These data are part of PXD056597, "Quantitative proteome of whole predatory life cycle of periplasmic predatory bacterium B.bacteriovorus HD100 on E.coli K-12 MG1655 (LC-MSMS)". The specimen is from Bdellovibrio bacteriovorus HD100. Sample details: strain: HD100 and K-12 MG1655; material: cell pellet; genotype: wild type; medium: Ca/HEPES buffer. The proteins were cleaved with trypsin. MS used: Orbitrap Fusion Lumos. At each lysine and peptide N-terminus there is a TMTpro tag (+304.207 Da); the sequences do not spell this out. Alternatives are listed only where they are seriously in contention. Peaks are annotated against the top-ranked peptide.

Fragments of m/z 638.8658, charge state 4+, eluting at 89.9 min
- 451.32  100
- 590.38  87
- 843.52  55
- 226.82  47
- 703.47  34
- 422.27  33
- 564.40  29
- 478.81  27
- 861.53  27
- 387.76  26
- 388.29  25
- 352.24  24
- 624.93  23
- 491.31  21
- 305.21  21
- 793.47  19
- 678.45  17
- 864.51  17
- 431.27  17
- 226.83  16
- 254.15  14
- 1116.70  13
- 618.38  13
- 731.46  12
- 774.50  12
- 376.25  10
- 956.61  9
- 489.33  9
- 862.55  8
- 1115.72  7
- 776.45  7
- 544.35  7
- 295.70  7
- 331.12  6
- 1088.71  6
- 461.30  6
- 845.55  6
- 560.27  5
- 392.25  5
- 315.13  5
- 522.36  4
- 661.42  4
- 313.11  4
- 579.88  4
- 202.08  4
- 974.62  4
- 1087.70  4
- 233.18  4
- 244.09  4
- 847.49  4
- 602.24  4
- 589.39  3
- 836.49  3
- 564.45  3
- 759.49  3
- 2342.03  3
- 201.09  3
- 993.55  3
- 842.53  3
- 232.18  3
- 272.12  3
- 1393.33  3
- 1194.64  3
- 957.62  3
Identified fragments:
* 201.09 = internal AE
* 202.08 = internal SN
* 244.09 = internal NE
* 272.12 = internal AAE
* 305.21 = tag ion
* 313.11 = internal ESN-H2O
* 315.13 = internal NEA
* 331.12 = internal ESN
* 392.25 = b1
* 451.32 = y1
* 491.31 = b2
* 564.40 = y2
* 590.38 = b3
* 661.42 = y3-NH3
* 678.45 = y3
* 703.47 = b4
* 774.50 = b5
* 776.45 = y4-NH3
* 793.47 = y4
* 843.52 = b6-H2O
* 847.49 = y5-NH3
* 861.53 = b6
* 864.51 = y5
* 956.61 = b7-H2O
* 974.62 = b7
* 993.55 = y6
* 1087.70 = b8
Candidate: SVVLASLLAAESNEADNLK
Certainty: very high
PTMs: only the fixed ones
Chemical formula: C99[13C]14H192N24[15N]4O37
Monoisotopic mass: 2551.4354 Da
Precursor error: -0.5 ppm
Cleavages seen: 14 of 18
Taxon: Bdellovibrio bacteriovorus
Measured neutral mass: 2551.434 Da